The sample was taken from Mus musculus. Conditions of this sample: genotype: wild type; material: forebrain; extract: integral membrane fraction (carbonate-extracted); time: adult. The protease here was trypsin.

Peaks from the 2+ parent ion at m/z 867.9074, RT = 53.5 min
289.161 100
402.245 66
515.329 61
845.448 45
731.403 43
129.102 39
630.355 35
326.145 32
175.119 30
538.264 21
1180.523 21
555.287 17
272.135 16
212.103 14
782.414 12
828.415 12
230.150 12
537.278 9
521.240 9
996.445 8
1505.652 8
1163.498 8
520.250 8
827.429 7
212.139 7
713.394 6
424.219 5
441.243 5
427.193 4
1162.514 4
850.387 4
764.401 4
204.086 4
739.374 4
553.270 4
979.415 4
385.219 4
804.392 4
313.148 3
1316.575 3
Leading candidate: KTPNNPSC[Trioxidation]NTDLINR - 0.90
Formula: C68H115N23O28S
Monoisotopic mass: 1733.8003 Da
Error: -0.0 ppm
Cleavages seen: 11 of 14
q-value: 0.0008
Protein match: Voltage-dependent calcium channel subunit alpha-2/delta-1 (Cacna2d1, O08532)
Location: 690-704
Organism: Mus musculus
Observed mass: 1733.800 Da
Order taken from the database: K1-T2, P3-N4, P6-S7
Identified fragments:
175.119: y1
212.103: internal PN
212.139: b2-H2O
230.150: b2
272.135: y2-NH3
289.161: y2
313.148: internal TPN
326.145: internal PNN
385.219: y3-NH3
402.245: y3
424.219: b4-NH3
427.193: internal TPNN
441.243: b4
515.329: y4
537.278: b5-H2O
538.264: b5-NH3
555.287: b5
630.355: y5
713.394: y6-H2O
731.403: y6
739.374: b7
827.429: y7-H2O
828.415: y7-NH3
845.448: y7
979.415: y8-NH3
996.445: y8
1162.514: y10-H2O
1163.498: y10-NH3
1180.523: y10
1505.652: y13